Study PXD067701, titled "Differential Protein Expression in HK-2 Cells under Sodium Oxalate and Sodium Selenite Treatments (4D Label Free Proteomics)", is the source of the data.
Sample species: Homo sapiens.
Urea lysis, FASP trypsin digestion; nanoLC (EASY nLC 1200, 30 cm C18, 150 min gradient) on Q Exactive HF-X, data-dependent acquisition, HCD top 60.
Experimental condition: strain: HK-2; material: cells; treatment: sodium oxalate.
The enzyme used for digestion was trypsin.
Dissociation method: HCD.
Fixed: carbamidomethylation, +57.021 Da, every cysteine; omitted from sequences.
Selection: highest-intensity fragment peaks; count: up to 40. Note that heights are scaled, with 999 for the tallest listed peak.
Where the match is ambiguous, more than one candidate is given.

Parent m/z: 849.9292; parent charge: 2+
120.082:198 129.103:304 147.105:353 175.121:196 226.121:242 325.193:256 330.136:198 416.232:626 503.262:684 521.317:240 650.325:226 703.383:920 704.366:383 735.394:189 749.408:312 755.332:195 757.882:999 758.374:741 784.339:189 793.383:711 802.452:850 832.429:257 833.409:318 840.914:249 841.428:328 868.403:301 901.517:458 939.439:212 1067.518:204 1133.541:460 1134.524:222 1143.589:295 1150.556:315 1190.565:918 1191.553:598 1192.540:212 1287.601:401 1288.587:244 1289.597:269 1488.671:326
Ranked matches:
#1 IPDDDNQVVSLSPGSR (99%)
Calculated mass: 1697.8220 Da | Error: +12.8 ppm | Share of listed intensity explained: 32% | Cleavages seen: 7 of 15 | From protein: Laminin subunit beta-1 (LAMB1, P07942) | Neutral mass: 1697.844 Da | Stretches of unproven order: P2-Q7, S10-L11, P13-S15
What each peak is:
175.121 y1
416.232 y4
503.262 y5
703.383 y7
793.383 y15++
802.452 y8
840.914 p-H2O++
841.428 p-NH3++
901.517 y9